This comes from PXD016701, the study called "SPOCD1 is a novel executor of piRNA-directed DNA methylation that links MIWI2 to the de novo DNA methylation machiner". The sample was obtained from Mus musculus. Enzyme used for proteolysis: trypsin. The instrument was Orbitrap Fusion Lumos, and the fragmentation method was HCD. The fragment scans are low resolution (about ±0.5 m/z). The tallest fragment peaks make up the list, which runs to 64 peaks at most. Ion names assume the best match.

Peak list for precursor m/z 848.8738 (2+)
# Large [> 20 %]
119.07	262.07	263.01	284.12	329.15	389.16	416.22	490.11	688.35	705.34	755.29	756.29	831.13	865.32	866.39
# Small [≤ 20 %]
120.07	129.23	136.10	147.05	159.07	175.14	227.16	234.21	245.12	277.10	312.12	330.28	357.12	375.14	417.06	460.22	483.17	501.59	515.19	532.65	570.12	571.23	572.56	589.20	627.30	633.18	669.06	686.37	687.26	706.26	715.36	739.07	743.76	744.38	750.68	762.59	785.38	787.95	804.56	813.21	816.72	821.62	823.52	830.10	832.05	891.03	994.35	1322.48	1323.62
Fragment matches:
175.14: y1
234.21: a2
262.07: b2
312.12: y3-17
329.15: y3
357.12: b3-18
375.14: b3
416.22: y4
417.06: y4 isotope
490.11: b4
515.19: y5
571.23: b5-18
589.20: b5
688.35: y6-17
705.34: y6
706.26: y6 isotope
865.32: y7
866.39: y7 isotope
994.35: y8
1322.48: y11
1323.62: y11 isotope
Sequence: TC(+57.02)IDVNEC(+57.02)W(+3.99)VSPGR
Probability: 0.90
Other possibilities: none
Chemical formula: C69H109N21O25S2 | Calculated monoisotopic mass: 1695.7345 Da | Precursor error: -0.9 ppm | Explained intensity: 49% | Bonds covered: 11 of 13 | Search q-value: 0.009 | Stretches of unproven order: T1-C2, P12-G13